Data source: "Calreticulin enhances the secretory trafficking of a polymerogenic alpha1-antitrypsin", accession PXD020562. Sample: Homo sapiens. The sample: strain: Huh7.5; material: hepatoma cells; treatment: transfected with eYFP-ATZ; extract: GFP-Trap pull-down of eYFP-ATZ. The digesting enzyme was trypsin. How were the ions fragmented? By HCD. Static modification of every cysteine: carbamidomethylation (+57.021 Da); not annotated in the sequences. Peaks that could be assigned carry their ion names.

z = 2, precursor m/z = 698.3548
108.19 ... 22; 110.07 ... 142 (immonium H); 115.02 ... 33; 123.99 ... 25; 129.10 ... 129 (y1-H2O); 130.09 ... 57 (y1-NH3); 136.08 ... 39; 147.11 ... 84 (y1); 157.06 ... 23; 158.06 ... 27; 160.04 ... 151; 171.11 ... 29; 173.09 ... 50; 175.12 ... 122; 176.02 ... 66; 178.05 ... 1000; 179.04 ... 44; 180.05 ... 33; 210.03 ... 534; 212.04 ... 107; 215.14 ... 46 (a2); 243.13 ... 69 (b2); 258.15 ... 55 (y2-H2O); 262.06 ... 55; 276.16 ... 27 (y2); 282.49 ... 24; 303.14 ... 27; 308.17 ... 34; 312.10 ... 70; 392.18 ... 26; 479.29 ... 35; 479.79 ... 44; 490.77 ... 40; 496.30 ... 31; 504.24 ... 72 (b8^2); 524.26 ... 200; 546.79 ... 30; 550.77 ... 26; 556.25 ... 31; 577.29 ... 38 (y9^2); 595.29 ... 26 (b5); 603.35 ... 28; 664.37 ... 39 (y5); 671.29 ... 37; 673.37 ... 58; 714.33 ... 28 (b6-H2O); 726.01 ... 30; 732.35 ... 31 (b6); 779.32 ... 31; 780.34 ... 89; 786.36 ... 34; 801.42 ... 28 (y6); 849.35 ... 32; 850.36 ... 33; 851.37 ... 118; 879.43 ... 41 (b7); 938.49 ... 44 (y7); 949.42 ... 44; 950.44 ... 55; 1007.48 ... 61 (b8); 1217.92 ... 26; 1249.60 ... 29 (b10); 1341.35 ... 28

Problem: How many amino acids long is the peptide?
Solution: The peptide has 11 residues.

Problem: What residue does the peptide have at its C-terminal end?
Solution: Lysine (K)

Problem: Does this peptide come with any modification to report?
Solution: Nope.

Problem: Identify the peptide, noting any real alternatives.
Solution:
* LESQHHFQIEK (99%)

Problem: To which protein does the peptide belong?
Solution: Threonine synthase-like 1 (THNSL1, Q8IYQ7), residues 594 to 604.

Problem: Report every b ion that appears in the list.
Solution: b2, b5, b6, b7, b8 and b10.

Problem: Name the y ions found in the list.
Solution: y1, y2, y5, y6, y7 and y9.

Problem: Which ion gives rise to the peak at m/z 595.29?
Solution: m/z 595.29: b5, the first 5 residues (LESQH), charge 1+.